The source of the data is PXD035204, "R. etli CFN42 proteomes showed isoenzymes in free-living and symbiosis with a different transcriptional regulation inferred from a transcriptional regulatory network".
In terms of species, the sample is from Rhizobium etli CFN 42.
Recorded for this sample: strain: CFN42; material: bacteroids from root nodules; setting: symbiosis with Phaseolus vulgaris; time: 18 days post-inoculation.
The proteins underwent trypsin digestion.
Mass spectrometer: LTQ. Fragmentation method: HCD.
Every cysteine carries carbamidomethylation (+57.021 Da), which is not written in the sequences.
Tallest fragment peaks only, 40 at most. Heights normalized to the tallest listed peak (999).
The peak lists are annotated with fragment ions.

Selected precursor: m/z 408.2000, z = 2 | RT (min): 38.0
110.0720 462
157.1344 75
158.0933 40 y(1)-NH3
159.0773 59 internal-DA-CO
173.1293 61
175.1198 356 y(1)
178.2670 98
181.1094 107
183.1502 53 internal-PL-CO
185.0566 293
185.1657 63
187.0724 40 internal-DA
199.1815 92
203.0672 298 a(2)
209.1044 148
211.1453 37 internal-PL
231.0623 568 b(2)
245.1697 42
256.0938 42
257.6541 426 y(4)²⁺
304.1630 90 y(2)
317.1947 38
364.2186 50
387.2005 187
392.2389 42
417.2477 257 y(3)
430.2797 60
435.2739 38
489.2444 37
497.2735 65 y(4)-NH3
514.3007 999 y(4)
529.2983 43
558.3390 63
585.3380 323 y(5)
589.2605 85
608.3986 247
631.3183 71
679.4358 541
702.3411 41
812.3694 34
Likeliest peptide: DDAPLER
Certainty: 99%
Could also be: none in contention
Formula: C33H54N10O14; Calculated mass: 814.3821 Da; Protein match: Protein FixC (RHE_PD00226, Q8KLB7); Protein positions: 64-70; Species: Rhizobium etli